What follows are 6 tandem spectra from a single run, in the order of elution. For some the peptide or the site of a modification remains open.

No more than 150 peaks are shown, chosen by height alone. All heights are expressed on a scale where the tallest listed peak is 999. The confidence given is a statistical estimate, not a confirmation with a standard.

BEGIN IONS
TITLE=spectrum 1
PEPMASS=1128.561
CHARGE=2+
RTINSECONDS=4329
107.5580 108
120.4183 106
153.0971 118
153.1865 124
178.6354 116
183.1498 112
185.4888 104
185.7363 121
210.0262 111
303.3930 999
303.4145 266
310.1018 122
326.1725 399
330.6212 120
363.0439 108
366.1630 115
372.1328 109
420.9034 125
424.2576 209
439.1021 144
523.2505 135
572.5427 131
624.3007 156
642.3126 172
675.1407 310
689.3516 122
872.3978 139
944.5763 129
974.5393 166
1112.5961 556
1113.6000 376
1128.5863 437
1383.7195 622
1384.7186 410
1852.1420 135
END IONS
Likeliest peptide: TEPLDAGSTPSSPPTKPVTAQSS isolated at M+1
Confidence in the match: 60%
Close rivals: anything else [40%]
Measured neutral mass: 2255.107 Da (M+1 peak)
Peaks accounted for: int. PLD = 326.1725 | int. PPTK = 424.2576 | y7 = 689.3516 | b9 = 872.3978 | y11 = 1112.5961 | y11+i = 1113.6000 | y14 = 1383.7195 | y14+i = 1384.7186

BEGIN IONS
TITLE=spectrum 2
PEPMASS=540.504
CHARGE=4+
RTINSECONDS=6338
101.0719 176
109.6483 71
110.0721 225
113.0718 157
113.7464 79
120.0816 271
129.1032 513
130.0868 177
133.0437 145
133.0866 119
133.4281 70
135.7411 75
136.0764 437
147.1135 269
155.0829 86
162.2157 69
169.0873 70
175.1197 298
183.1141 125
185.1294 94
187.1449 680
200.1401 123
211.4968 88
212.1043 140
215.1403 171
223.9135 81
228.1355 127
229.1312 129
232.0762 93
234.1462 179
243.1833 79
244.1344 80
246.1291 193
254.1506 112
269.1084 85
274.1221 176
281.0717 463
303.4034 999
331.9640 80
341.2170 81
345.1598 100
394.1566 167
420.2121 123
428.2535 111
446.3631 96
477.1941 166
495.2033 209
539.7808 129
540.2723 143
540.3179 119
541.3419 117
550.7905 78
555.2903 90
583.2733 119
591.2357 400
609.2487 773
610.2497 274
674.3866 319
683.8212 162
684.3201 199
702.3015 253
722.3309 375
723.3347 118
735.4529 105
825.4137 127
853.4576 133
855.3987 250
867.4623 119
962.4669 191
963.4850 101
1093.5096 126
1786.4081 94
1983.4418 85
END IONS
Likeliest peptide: C[+39.9949]HLTNIAC[+57.0215]LMHNKYDASK
Confidence in the match: 75%
Close rivals: anything else [25%]
Measured neutral mass: 2157.987 Da
Peaks accounted for: immonium H = 110.0721 | y1-H2O = 129.1032 | y1-NH3 = 130.0868 | immonium C(cam) = 133.0437 | immonium Y = 136.0764 | y1 = 147.1135 | y2 = 234.1462 | b2 = 281.0717 | int. IAC[+57.0215] = 345.1598 | b3 = 394.1566 | y4 = 420.2121 | b4-H2O = 477.1941 | b4 = 495.2033 | y5 = 583.2733 | b5-H2O = 591.2357 | b5 = 609.2487 | b5+i = 610.2497 | y11^2 = 683.8212 | y11^2+i = 684.3201 | b6 = 722.3309 | b6+i = 723.3347 | y7 = 825.4137 | y8 = 962.4669 | y9 = 1093.5096

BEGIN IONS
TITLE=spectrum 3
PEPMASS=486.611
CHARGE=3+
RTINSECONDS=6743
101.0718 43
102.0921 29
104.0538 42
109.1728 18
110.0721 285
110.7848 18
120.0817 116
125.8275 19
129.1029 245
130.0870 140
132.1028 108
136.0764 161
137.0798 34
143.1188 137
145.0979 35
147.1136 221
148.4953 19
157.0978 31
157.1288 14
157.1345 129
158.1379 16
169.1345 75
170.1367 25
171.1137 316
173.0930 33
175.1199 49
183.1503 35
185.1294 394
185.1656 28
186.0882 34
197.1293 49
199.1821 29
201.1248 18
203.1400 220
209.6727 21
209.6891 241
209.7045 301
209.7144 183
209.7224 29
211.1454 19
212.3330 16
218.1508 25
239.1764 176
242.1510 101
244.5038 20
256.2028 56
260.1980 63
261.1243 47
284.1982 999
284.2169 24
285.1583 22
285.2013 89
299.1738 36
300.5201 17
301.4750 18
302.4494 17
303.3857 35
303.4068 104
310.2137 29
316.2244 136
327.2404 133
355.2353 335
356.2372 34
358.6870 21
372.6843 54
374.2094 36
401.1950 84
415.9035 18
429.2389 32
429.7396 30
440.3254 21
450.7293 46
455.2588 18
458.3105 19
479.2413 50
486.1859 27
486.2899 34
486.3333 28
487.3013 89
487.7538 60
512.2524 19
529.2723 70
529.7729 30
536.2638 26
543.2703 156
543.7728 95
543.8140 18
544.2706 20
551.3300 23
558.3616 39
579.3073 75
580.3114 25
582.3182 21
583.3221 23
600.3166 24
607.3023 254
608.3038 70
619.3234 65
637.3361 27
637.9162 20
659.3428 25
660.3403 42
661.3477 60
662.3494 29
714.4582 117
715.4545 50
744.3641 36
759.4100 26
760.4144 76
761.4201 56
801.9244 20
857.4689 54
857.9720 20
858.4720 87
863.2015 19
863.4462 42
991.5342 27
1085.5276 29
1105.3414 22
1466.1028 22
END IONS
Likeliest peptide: [+27.9949]-FRGFAHGVGQIIK
Confidence in the match: 60%
Close rivals: anything else [40%]
Measured neutral mass: 1456.811 Da
Peaks accounted for: immonium Q = 101.0718 | immonium H = 110.0721 | immonium F = 120.0817 | y1-H2O = 129.1029 | y1-NH3 = 130.0870 | y1 = 147.1136 | y2 = 260.1980 | int. VGQ = 285.1583 | int. GQI = 299.1738 | int. QII = 355.2353 | int. QII+i = 356.2372 | b6^2 = 372.6843 | b7^2 = 401.1950 | b8^2 = 450.7293 | b9^2 = 479.2413 | b4 = 536.2638 | b10^2 = 543.2703 | b10^2+i = 543.7728 | b10^2+2i = 544.2706 | y5 = 558.3616 | a5 = 579.3073 | a5+i = 580.3114 | b5 = 607.3023 | b5+i = 608.3038 | y7 = 714.4582 | b6 = 744.3641 | b10 = 1085.5276

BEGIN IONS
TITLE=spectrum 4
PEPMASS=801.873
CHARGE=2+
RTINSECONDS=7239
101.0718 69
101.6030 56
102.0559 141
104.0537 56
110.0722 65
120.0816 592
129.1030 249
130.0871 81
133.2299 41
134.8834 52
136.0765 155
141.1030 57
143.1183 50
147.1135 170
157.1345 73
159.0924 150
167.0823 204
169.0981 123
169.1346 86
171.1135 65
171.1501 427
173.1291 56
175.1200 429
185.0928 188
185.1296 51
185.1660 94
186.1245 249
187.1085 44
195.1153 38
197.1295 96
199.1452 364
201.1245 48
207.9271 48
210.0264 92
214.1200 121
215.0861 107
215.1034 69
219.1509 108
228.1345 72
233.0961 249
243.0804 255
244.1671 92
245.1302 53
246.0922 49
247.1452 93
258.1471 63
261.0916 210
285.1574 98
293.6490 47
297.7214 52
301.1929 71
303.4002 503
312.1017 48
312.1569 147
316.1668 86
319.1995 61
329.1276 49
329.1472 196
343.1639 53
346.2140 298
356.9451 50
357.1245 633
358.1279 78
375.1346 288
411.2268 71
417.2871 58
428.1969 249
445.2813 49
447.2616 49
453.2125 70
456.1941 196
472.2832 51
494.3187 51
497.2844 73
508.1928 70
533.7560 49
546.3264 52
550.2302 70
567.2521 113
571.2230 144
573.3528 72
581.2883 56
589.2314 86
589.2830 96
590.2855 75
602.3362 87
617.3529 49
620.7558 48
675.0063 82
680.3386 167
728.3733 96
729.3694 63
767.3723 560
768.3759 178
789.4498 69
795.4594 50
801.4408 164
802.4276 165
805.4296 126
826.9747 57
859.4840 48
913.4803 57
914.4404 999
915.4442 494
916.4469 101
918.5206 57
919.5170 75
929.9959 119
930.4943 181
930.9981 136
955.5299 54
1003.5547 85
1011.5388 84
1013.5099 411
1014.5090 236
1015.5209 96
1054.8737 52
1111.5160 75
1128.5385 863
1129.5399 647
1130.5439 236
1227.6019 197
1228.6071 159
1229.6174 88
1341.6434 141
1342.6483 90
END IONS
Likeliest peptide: EMNVDVFSLNYDR isolated at M+1
Confidence in the match: 99%
Close rivals: none in contention
Modifications: none | Matched intensity: 57% | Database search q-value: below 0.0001 | Protein's organism: Drosophila melanogaster | Measured neutral mass: 1601.731 Da (M+1 peak) | Residues whose order the peaks leave open: E1-M2, Y11-D12
Peaks accounted for: a1 = 102.0559 | immonium M = 104.0537 | immonium F = 120.0816 | immonium Y = 136.0765 | int. SL-CO = 173.1291 | y1 = 175.1200 | int. NV-CO = 186.1245 | int. VD-CO = 187.1085 | int. SL = 201.1245 | int. NV = 214.1200 | int. VD = 215.1034 | int. VF-CO = 219.1509 | int. LN = 228.1345 | a2 = 233.0961 | b2-H2O = 243.0804 | int. MN = 246.0922 | int. VF = 247.1452 | b2 = 261.0916 | int. NVD = 329.1472 | b3-H2O = 357.1245 | b3-H2O+i = 358.1279 | b3 = 375.1346 | int. VFSL = 447.2616 | y3 = 453.2125 | b4-H2O = 456.1941 | y4-NH3 = 550.2302 | y4 = 567.2521 | b5-H2O = 571.2230 | b5 = 589.2314 | y5 = 680.3386 | y6 = 767.3723 | y6+i = 768.3759 | y7 = 914.4404 | y7+i = 915.4442 | y7+2i = 916.4469 | y8 = 1013.5099 | y8+i = 1014.5090 | y8+2i = 1015.5209 | y9-NH3 = 1111.5160 | y9 = 1128.5385 | y9+i = 1129.5399 | y9+2i = 1130.5439 | y10 = 1227.6019 | y10+i = 1228.6071 | y10+2i = 1229.6174 | y11 = 1341.6434 | y11+i = 1342.6483

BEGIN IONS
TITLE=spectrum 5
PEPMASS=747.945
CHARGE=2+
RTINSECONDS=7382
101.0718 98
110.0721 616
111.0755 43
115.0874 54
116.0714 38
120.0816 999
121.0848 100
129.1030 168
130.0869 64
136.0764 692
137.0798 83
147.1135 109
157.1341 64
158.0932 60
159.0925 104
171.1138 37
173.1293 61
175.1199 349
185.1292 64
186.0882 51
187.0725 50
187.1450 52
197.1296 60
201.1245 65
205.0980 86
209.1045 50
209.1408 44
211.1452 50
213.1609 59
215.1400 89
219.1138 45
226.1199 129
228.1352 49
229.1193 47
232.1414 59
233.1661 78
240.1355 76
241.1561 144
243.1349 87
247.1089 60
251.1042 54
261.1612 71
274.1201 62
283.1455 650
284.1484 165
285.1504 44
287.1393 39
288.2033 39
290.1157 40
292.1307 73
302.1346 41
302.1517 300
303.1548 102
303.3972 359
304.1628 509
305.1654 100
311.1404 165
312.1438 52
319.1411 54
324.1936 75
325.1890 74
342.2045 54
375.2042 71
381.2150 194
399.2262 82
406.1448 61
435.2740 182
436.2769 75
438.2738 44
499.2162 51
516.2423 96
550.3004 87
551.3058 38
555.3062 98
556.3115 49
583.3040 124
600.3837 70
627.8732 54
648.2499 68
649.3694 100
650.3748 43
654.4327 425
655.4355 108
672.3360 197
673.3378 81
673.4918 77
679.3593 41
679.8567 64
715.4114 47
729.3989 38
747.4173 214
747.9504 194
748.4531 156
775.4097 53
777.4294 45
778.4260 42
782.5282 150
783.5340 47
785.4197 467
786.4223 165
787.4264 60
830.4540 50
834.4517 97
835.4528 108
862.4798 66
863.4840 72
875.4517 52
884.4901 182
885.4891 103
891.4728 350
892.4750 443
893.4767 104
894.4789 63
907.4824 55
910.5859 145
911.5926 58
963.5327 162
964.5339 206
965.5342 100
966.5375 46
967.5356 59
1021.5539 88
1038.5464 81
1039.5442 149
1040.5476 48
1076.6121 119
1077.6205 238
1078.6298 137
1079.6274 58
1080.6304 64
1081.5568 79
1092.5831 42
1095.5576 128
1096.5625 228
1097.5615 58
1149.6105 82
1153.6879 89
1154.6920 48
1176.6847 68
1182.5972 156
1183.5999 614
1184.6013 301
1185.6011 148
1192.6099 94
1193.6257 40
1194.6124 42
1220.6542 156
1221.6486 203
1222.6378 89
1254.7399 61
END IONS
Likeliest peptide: [+27.9949]-LVTGWQKPIVIGR
Confidence in the match: 35%
Close rivals: anything else [65%]
Measured neutral mass: 1493.875 Da
Peaks accounted for: immonium Q = 101.0718 | y1-NH3 = 158.0932 | immonium W = 159.0925 | y1 = 175.1199 | a2 = 213.1609 | y2 = 232.1414 | b2 = 241.1561 | b3-H2O = 324.1936 | b3 = 342.2045 | b4-H2O = 381.2150 | b4 = 399.2262 | y11^2 = 627.8732 | y6 = 654.4327 | y6+i = 655.4355 | prec^2 = 747.9504 | prec^2+i = 748.4531 | y7 = 782.5282 | y7+i = 783.5340 | y8 = 910.5859 | y8+i = 911.5926 | y10 = 1153.6879 | y10+i = 1154.6920 | y11 = 1254.7399

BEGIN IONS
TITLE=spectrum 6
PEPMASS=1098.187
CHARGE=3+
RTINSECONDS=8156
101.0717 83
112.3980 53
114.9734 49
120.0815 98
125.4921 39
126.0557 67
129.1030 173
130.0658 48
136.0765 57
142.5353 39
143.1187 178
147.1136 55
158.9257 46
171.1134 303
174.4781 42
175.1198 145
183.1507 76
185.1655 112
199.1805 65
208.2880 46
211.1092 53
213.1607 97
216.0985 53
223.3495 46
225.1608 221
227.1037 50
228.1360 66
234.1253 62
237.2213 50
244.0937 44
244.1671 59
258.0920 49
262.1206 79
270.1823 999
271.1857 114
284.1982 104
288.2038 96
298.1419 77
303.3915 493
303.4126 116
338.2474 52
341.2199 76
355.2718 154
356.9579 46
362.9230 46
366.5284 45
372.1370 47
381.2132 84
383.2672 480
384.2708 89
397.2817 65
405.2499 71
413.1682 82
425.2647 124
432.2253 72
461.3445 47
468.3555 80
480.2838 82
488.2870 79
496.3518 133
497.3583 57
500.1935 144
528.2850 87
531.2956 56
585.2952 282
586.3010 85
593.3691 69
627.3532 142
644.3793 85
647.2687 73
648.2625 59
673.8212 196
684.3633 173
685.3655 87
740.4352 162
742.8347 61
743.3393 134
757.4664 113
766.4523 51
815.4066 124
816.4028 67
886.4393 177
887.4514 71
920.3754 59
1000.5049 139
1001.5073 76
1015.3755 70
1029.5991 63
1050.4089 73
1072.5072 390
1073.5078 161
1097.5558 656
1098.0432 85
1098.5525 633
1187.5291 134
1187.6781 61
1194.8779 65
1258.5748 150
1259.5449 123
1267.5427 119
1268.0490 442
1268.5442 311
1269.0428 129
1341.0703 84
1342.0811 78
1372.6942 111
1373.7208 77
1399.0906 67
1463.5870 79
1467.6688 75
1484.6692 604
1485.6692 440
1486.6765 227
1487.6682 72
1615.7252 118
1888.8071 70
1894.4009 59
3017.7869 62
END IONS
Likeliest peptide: GLVILNFPC[+57.0215]NQFGSQMPEADGEAMVC[+57.0215]HLR isolated at M+2
Confidence in the match: 95%
Close rivals: none in contention
Modifications: carbamidomethylation on C9 and carbamidomethylation on C26 | Matched intensity: 59% | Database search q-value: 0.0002 | Measured neutral mass: 3291.539 Da (M+2 peak) | Residues whose order the peaks leave open: G1-L2, P8-M16, P17-E18, G21-E22
Peaks accounted for: immonium Q = 101.0717 | immonium F = 120.0815 | a2 = 143.1187 | b2 = 171.1134 | y1 = 175.1198 | int. LV-CO = 185.1655 | int. LV = 213.1607 | int. SQ = 216.0985 | int. PE = 227.1037 | int. LN = 228.1360 | int. NF-CO = 234.1253 | int. ADG = 244.0937 | int. PC[+57.0215] = 258.0920 | int. NF = 262.1206 | b3 = 270.1823 | b3+i = 271.1857 | y2 = 288.2038 | int. PEA = 298.1419 | int. ILN = 341.2199 | a4 = 355.2718 | int. PC[+57.0215]N = 372.1370 | b4 = 383.2672 | b4+i = 384.2708 | int. PEAD = 413.1682 | y3 = 425.2647 | a5 = 468.3555 | int. ILNF = 488.2870 | b5 = 496.3518 | b5+i = 497.3583 | int. PC[+57.0215]NQ = 500.1935 | y4 = 585.2952 | y4+i = 586.3010 | b6-NH3 = 593.3691 | y5 = 684.3633 | y5+i = 685.3655 | b7-NH3 = 740.4352 | y13^2 = 742.8347 | y13^2+i = 743.3393 | b7 = 757.4664 | y6 = 815.4066 | y6+i = 816.4028 | y7 = 886.4393 | y9 = 1072.5072 | y9+i = 1073.5078 | y10 = 1187.5291 | y11 = 1258.5748 | y22^2 = 1267.5427 | y22^2+i = 1268.0490 | y22^2+2i = 1268.5442 | y22^2+3i = 1269.0428 | y23^2 = 1341.0703 | y13 = 1484.6692 | y13+i = 1485.6692 | y13+2i = 1486.6765 | y13+3i = 1487.6682

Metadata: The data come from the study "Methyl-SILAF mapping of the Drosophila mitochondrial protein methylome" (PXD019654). The biological source of the sample is Drosophila melanogaster. The study maps mitochondrial protein methylation in Drosophila larvae using stable isotope labelling of amino acids in flies (methyl-SILAF) on holidic food. These runs appear to test whether folate species contribute methyl groups to proteins: larvae were fed heavy-labelled serine and total lysates were compared with a background run. Protease for the digest: trypsin. Fragmentation: HCD.